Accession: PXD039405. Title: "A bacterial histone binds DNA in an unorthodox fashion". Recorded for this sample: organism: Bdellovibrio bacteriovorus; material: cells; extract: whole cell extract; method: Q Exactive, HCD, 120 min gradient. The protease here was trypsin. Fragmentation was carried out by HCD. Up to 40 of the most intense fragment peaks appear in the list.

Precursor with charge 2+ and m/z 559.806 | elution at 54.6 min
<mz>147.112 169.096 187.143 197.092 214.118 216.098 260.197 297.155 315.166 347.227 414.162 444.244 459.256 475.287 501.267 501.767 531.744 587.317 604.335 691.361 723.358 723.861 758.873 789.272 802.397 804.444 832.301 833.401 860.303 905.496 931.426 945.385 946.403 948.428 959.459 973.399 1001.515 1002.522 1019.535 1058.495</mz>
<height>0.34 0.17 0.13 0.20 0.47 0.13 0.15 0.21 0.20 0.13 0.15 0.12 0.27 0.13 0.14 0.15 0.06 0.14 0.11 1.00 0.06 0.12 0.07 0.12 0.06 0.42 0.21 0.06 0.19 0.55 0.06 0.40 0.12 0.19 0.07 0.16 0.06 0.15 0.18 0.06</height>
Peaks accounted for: 691.361 [y6]; 905.496 [y8]; 214.118 [b2]; 804.444 [y7]; 147.112 [y1]; 297.155 [b3-H2O]; 315.166 [b3]; 197.092 [b2-NH3]; 1019.535 [y9]; 501.767 [y9-H2O++ 13C]; 260.197 [y2]; 501.267 [y9-H2O++]; 216.098 [NT internal]; 347.227 [y3]; 475.287 [y4]; 444.244 [y8-H2O++]; 604.335 [y5]; 1001.515 [y9-H2O]
Matches:
* VNTLSEQSIK, high, 99%
Modified residues: none; Chemical formula: C47H83N13O18; Theoretical neutral mass: 1117.5979 Da; Explained intensity: 61%; Bonds covered: 9 of 9; Measured neutral mass: 1117.597 Da
Further peaks fit a co-eluting peptide: GTAVRPFDDEGAPSQK (3+, m/z 558.94): 459.256 [y4]; 587.317 [y6]; 946.403 [y9]; 959.459 [b9]